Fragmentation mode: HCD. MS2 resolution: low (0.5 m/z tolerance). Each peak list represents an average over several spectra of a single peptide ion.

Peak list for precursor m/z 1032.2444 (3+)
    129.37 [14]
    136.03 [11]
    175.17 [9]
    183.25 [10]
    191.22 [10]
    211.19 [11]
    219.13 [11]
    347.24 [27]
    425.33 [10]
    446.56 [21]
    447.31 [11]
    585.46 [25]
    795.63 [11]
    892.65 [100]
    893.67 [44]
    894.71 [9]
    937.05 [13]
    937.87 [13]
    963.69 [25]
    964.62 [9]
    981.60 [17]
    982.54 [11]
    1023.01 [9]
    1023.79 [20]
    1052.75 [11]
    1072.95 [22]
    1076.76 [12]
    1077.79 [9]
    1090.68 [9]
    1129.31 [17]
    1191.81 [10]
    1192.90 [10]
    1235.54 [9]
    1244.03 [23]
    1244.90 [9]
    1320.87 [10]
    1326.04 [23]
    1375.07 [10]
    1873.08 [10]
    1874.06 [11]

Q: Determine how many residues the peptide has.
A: 28 residues.

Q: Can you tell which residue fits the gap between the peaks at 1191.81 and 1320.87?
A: Difference 129.06, in line with glutamate (E) (residue mass 129.04).

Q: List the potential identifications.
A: AFQVYTQLVTAPLVDKEDLAPPIPVLTR
Probability correct: 99%
Competing matches: none in contention

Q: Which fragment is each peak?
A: {"136.03": "Imm-Y", "175.17": "y1+", "191.22": "a2+", "219.13": "b2+", "347.24": "b3+", "585.46": "y5+", "795.63": "y7+", "892.65": "y8+", "893.67": "y8+ isotope", "937.05": "y17++", "963.69": "y9+", "964.62": "y9+ isotope", "1023.01": "y19++", "1072.95": "y20++", "1076.76": "y10+", "1077.79": "y10+ isotope", "1129.31": "y21++", "1191.81": "y11+", "1244.03": "y23++", "1320.87": "y12+", "1375.07": "y25++", "1873.08": "y17+", "1874.06": "y17+ isotope"}

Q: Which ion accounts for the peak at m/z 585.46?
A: For m/z 585.46, the assignment is y5+: the last 5 residues (PVLTR), charge 1+.

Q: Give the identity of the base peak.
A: mz=892.65; ion=y8+; description=the last 8 residues (PPIPVLTR), charge 1+